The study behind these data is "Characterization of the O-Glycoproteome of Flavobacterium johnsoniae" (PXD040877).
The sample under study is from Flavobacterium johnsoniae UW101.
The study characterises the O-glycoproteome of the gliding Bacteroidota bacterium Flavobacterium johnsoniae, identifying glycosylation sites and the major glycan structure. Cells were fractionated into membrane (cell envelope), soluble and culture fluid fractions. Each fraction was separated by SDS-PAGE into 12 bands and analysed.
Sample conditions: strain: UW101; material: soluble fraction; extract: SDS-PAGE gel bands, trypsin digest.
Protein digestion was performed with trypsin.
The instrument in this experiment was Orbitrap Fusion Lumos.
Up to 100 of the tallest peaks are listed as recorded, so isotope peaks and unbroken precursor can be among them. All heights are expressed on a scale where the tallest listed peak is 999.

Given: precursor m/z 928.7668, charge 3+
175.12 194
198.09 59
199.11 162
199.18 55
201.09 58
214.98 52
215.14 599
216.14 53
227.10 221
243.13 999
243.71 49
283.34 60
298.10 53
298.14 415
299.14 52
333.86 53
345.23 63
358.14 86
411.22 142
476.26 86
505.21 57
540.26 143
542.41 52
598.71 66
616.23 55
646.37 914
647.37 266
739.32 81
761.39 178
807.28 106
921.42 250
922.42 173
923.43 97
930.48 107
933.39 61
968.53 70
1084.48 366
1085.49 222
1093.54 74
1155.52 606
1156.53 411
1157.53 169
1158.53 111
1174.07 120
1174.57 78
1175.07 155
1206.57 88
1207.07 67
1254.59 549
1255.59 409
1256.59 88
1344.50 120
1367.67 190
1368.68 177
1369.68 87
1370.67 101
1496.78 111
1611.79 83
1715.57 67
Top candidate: IEMPEALENM(ox)DKIVAYC(cam)DGLMVAR, 0.70 or IEM(ox)PEALENMDKIVAYC(cam)DGLMVAR, 0.20
The site of the modification is ambiguous.
Protein: Pyruvate kinase (Fjoh_1141, A5FKV1)
Location: 223-246
Annotation, assuming the first:
243.13: b2
646.37: y6
1155.52: y10
215.14: a2
1254.59: y11
298.14: int(PEA)
1156.53: y10 13C
1255.59: y11 13C
1084.48: y9
647.37: y6 13C
921.42: y8
1085.49: y9 13C
227.10: int(PE)
175.12: y1
1367.67: y12
761.39: y7
1368.68: y12 13C
922.42: y8 13C
1157.53: y10 13C2
199.11: int(PE-CO)
540.26: int(PEALE)
411.22: int(PEAL)
1158.53: y10 13C3
923.43: y8 13C2
1256.59: y11 13C2
1369.68: y12 13C2
476.26: y4
358.14: int(EMP)
345.23: y3
201.09: int(EA)
505.21: int(NM(ox)DK)
216.14: a2 13C
299.14: int(PEA) 13C